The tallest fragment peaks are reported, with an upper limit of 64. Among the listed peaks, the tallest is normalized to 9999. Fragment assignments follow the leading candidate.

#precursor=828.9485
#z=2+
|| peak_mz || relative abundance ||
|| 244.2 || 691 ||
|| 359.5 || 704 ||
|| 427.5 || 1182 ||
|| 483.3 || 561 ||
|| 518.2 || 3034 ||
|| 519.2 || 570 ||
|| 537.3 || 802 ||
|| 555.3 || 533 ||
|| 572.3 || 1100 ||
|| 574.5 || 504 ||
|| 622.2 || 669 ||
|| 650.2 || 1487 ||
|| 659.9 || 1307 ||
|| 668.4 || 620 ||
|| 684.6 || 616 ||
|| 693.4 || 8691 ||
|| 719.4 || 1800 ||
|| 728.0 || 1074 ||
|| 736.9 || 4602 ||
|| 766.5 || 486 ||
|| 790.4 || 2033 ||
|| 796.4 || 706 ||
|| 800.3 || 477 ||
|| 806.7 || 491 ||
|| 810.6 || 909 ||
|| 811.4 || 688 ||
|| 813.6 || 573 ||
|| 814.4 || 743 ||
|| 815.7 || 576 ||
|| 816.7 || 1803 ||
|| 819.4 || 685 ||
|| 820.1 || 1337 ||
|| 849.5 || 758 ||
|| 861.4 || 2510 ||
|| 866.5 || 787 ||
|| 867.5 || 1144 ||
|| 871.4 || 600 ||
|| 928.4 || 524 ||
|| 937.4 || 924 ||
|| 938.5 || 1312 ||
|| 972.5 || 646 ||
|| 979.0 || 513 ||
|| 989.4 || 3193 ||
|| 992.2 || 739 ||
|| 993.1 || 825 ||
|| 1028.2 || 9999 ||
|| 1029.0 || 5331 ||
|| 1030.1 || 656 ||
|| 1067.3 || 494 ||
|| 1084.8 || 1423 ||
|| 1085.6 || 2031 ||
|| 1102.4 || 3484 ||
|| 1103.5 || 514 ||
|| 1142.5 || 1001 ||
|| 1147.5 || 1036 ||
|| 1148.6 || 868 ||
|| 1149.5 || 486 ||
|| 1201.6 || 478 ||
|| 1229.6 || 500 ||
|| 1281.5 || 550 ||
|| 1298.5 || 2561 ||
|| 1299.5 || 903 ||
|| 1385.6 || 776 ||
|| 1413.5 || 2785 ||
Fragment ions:
537.3	b6-H2O
572.3	y5
650.2	b7-H2O
668.4	b7
693.4	y13^2
719.4	y6
728.0	y14-H2O^2
736.9	y14^2
790.4	y7
796.4	b8
820.1	precursor-H2O^2
849.5	b9-H2O
861.4	y8
867.5	b9
938.5	b10
972.5	y9-NH3
989.4	y9
1085.6	b11
1102.4	y10
1103.5	y10 isotope
1201.6	y11
1281.5	b13-NH3
1298.5	b13
1299.5	b13 isotope
1413.5	b14
Best hit: ALSPSVLQAAFNVDPK [secure, 99%]
Chemical formula: C75H121N19O23 | Precursor error: -3.5 ppm | Explained intensity: 51% | Species: Bemisia tabaci | Neutral mass: 1655.882 Da

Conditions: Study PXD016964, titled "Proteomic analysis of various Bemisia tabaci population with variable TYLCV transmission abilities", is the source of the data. In terms of species, the sample is from Bemisia tabaci. The proteins had been digested by trypsin. The instrument used was LTQ Orbitrap Velos. Fragment tolerance: 0.5 m/z.